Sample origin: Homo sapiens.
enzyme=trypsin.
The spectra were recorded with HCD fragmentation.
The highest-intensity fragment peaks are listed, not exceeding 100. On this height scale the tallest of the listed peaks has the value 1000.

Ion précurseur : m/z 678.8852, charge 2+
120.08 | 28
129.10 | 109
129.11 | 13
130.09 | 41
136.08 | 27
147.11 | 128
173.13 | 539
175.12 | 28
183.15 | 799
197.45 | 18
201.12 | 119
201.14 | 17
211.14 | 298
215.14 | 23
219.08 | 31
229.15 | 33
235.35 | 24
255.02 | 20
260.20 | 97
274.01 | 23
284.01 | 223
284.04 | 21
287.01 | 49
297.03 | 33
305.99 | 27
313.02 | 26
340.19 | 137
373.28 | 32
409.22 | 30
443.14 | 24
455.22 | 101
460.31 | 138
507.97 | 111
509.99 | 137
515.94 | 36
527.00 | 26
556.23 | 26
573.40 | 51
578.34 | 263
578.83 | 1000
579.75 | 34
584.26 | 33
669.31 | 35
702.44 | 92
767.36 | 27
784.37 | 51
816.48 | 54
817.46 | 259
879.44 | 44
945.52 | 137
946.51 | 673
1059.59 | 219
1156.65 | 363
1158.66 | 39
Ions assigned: 147.11 [y1 +K] | 260.20 [y2 +L] | 373.28 [y3 +L] | 460.31 [y4 +S] | 573.40 [y5 +I] | 702.44 [y6 +Q[Deamidated]] | 817.46 [y7 +D] | 946.51 [y8 +E] | 1059.59 [y9 +I] | 1156.65 [y10 +P] | 578.83 [y10++] | 201.12 [b2 +SL] | 784.37 [b7] | 129.10 [y1-H2O] | 130.09 [y1-NH3] | 173.13 [a2] | 183.15 [int LP-CO] | 211.14 [int LP] | 340.19 [int PIE] | 455.22 [int PIED] | 584.26 [int PIEDQ[Deamidated]]
Best match: SLPIEDQ[Deamidated]ISLLK (0.99)
Theoretical neutral mass: 1355.7548 Da; Explained intensity: 76%; Bond coverage: 10 of 11; Organism: Homo sapiens; Precursor neutral mass: 1355.756 Da; Residues the ladder does not order: S1-L2